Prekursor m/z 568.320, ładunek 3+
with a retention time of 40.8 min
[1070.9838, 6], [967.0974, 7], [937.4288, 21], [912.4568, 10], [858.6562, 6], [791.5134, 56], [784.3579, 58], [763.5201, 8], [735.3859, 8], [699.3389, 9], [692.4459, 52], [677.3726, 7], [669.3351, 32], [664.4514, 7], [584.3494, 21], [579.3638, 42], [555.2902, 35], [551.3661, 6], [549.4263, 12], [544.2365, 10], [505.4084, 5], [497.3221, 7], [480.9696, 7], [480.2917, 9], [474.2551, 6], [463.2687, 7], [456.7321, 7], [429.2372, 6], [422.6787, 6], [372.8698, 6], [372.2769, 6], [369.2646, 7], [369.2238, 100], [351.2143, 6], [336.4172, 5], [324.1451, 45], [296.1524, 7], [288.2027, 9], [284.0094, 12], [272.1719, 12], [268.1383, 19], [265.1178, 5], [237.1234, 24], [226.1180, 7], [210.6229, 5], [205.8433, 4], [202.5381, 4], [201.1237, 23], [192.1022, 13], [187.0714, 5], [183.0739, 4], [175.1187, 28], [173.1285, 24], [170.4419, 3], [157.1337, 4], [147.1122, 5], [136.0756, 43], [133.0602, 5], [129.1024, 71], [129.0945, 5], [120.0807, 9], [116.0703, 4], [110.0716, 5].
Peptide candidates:
* (pyro)-QRLVVLVKDNGEPPR	probable
Modified residues: cyclisation to pyroglutamate on the N-terminus
Formula: C75H127N23O22
Explained intensity: 50%
Order not shown by the fragments: Q1-R2, L3-V4, G11-E12
Fragment ions:
m/z 175.1187: y1
m/z 272.1719: y2
m/z 369.2238: y3
m/z 555.2902: y5
m/z 669.3351: y6
m/z 784.3579: y7
m/z 912.4568: y8
m/z 456.7321: y8++
m/z 268.1383: b2
m/z 480.2917: b4
m/z 579.3638: b5
m/z 692.4459: b6
m/z 791.5134: b7
m/z 351.2143: y3-H2O
m/z 463.2687: b4-NH3
m/z 551.3661: a5
m/z 664.4514: a6
m/z 763.5201: a7
m/z 187.0714: internal GE

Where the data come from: The sample is from Homo sapiens. Proteolysis: trypsin. The data were collected using HCD fragmentation.